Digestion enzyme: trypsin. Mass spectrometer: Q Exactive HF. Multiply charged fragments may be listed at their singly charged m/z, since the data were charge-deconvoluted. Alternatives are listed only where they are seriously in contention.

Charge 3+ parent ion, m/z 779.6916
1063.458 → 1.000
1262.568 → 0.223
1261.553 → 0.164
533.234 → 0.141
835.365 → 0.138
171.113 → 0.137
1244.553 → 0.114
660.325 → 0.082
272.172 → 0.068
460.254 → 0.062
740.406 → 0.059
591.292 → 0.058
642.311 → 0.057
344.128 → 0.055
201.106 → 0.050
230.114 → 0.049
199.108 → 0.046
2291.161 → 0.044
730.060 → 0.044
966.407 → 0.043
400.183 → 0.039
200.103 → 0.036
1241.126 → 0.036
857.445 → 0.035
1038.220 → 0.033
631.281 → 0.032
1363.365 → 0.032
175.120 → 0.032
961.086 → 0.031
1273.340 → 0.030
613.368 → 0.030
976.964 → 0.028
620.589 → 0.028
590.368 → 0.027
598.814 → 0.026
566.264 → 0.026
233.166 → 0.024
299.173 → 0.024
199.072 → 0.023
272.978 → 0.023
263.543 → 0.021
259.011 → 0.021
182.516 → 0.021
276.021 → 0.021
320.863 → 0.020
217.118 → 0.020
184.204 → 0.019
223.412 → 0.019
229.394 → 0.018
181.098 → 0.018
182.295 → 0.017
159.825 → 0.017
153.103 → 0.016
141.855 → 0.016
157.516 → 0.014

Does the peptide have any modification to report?
No.

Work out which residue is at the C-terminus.
That is arginine (R).

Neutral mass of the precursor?
2336.053 Da [(m/z − 1.00728) × 3].

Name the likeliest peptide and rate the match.
TQSTIEISSEPTPMDEMSTPR, confident, 99%

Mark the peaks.
y1 (175.120) | y2 (272.172) | y4 (460.254) | y5 (591.292) | y7 (835.365) | y8 (966.407) | y9 (1063.458) | y11 (1261.553) | y11^2 (631.281) | b2 (230.114) | b6 (660.325) | b4-H2O (400.183) | b6-H2O (642.311) | int. PT-CO (171.113) | int. PT-H2O (181.098) | int. PT (199.108) | int. PMD (344.128)

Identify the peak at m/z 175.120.
That peak, m/z 175.120, is y1: the last residue (R), charge 1+.